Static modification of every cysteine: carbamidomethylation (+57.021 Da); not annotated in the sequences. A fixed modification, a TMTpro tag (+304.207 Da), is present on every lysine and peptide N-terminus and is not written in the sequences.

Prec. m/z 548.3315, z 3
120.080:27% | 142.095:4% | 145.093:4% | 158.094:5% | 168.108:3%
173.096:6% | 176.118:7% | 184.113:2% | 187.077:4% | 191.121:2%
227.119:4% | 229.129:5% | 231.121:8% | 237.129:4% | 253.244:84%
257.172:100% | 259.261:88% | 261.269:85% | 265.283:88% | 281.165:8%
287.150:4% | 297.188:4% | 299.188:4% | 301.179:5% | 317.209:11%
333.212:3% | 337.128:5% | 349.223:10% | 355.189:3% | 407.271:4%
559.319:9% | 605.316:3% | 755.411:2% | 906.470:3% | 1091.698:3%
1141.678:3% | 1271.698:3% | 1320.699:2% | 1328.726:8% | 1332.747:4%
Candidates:
1. KFAEGEVVR (very likely)
Modifications: only the fixed ones
Chemical formula: C62[13C]14H125N15[15N]4O20
Calculated mass: 1641.9699 Da
Precursor mass error: +1.7 ppm
Bonds covered: 3 of 8
Neutral mass: 1641.973 Da
Marked peaks:
- imm(F), 120.080
- y5, 559.319
- y1-17, 158.094
- y8, 906.470
- b5, 1141.678

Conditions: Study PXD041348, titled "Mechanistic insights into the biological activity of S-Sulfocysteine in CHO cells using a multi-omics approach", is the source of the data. Taxonomy: Cricetulus griseus. Protein digestion was performed with trypsin. Spectra were acquired on timsTOF Pro.